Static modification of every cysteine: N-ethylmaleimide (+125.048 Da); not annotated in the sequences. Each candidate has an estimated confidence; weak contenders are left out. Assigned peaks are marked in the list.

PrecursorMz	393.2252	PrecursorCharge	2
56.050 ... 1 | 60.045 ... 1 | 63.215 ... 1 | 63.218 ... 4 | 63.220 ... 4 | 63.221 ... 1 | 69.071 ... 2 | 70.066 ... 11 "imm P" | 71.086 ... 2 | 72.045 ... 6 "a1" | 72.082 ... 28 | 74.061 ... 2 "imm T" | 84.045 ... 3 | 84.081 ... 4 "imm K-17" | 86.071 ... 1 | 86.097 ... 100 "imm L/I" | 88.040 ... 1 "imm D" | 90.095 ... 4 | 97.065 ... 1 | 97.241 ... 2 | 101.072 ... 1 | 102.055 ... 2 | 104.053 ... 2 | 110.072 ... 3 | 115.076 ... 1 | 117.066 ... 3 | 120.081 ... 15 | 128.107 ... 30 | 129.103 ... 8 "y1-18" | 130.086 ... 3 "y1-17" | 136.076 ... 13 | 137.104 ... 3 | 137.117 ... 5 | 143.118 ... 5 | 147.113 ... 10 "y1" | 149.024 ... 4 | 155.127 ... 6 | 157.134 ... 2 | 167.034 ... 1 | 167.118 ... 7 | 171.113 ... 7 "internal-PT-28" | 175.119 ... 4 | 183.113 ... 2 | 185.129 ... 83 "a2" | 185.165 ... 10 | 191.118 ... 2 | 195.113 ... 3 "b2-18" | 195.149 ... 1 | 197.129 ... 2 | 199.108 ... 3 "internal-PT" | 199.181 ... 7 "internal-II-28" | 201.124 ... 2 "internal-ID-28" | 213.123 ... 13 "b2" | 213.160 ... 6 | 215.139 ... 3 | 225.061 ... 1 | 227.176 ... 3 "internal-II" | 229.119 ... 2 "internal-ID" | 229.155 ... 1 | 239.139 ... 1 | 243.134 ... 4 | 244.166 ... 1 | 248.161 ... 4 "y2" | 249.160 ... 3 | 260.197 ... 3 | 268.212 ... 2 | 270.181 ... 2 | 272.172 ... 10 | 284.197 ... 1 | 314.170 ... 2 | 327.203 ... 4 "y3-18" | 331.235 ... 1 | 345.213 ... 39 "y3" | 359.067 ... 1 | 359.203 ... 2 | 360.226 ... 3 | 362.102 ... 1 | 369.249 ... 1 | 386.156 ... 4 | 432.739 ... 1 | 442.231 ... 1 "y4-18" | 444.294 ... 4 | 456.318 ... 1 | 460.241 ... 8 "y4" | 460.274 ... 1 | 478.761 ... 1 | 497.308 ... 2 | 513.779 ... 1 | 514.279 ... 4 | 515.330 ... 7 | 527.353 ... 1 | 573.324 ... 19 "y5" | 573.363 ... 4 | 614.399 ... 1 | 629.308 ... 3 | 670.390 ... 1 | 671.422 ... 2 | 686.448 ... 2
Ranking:
* (ac)-GIIDPTK - 85%
* something unlisted - 15%
Modifications: acetylation on the N-terminus
Chemical formula: C35H60N8O12
Precursor mass error: +3.5 ppm
Cleavages seen: 5 of 6
Residues the ladder does not order: G1-I2

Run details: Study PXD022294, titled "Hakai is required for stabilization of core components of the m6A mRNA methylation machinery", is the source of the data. The sample under study is from Drosophila melanogaster. Sample details: strain: S2R+; material: cells; silac mix: Hakai knockdown (heavy) vs lacZ control knockdown (light), forward. enzyme=trypsin. Instrument: Q Exactive Plus, HCD.